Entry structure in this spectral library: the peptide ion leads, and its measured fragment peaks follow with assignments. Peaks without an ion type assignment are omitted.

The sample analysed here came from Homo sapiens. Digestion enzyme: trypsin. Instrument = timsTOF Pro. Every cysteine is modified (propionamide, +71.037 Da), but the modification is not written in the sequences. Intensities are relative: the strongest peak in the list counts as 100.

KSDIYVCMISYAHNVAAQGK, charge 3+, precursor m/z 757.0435
331.164 7 b3
444.249 4 b4
474.269 3 y5
553.781 4 b9-H2O^2
687.380 9 y7
706.375 6 b6
824.439 15 y8
840.379 4 b14-NH3^2
880.425 5 b7
895.473 7 y9
1011.463 4 b8
1106.548 10 b9-H2O
1145.569 10 y11
1258.642 17 y12
1563.742 7 y14
1662.799 6 y15
1696.775 5 b14
1825.873 8 y16
1866.896 4 b16
1937.922 6 b17
2053.985 5 y18
2141.022 11 y19
2269.110 100 prec
Probability correct: 0.99

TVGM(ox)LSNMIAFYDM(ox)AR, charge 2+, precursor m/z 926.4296
405.183 18 b4
490.272 12 a5
500.257 7 b5-H2O
508.216 21 y4
518.268 17 b5
587.287 14 b6-H2O
605.297 15 b6
671.287 42 y5
701.326 13 b7-H2O
702.305 9 b7-NH3
724.340 10 y12^2
818.350 59 y6
833.357 15 b8-NH3
850.381 14 b8
866.895 7 y15-H2O^2
889.387 100 y7
946.440 10 b9-NH3
963.459 14 b9
1002.468 51 y8
1034.500 18 b10
1133.507 15 y9
1247.570 12 y10
1334.580 34 y11
1447.655 15 y12
1594.705 15 y13
1851.840 96 prec
Probability correct: 0.99

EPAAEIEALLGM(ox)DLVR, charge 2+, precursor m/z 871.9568
272.125 11 int. AAE
280.131 9 b3-H2O
314.171 9 int. AEI
351.169 49 b4-H2O
369.178 23 b4
372.179 7 int. EIE
480.212 81 b5-H2O
482.260 14 int. PAAEI
498.220 7 b5
502.299 11 y4
583.308 12 a6
593.292 20 b6-H2O
611.306 34 b6
642.355 40 y6-CH4SO
649.334 7 y5
706.356 100 y6
722.338 21 b7-H2O
755.439 26 y7-CH4SO
793.373 27 b8-H2O
811.385 20 b8
819.437 65 y7
868.520 21 y8-CH4SO
924.462 18 b9
932.518 41 y8
939.559 27 y9-CH4SO
1003.560 65 y9
1068.600 23 y10-CH4SO
1132.602 83 y10
1245.685 42 y11
1374.723 13 y12
1613.852 11 y15
Probability correct: 0.99